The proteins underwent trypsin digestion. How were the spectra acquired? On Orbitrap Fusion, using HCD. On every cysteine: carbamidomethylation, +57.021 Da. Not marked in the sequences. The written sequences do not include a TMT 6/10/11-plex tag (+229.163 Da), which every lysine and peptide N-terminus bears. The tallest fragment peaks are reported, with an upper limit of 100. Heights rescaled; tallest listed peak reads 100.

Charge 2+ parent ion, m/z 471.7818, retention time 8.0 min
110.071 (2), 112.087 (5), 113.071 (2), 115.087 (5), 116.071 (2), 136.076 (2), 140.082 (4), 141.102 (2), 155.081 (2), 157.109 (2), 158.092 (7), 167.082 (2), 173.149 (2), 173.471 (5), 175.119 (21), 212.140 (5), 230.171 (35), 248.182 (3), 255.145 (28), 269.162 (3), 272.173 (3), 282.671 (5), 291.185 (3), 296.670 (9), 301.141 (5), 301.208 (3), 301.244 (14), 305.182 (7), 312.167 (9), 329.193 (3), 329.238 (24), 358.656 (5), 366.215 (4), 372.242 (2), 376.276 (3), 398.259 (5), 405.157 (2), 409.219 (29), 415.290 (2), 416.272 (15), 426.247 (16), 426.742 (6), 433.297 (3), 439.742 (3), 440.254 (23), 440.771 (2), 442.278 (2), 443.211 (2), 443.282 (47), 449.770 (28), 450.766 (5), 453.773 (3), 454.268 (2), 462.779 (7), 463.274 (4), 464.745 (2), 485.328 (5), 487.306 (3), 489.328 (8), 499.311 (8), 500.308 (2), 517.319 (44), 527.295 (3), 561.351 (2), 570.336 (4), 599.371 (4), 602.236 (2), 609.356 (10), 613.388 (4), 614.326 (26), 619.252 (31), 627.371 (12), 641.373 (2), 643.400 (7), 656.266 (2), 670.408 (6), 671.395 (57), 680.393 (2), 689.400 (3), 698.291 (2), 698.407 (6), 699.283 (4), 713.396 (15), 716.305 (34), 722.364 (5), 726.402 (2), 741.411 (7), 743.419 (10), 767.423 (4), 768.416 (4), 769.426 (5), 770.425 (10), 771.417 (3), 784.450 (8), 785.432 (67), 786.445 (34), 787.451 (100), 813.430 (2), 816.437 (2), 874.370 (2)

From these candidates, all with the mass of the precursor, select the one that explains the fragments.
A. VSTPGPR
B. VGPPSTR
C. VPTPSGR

Result: A, VSTPGPR. Count of matched b and y ions: 10 for A, 3 for B and 3 for C.

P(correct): 0.99
Assigned peaks: immonium R-NH3 (112.087), y1-H2O (157.109), y1-NH3 (158.092), y1 (175.119), cleaved tag (230.171), y2-NH3 (255.145), y2 (272.173), a1 (301.244), y3-NH3 (312.167), y3 (329.193), b1 (329.238), b2-H2O (398.259), y4-NH3 (409.219), b2 (416.272), y4 (426.247), prec-H2O 2+ (462.779), prec-NH3 2+ (463.274), a3 (489.328), b3-H2O (499.311), b3 (517.319), y5 (527.295), y6 (614.326), a5 (643.400), b5 (671.395)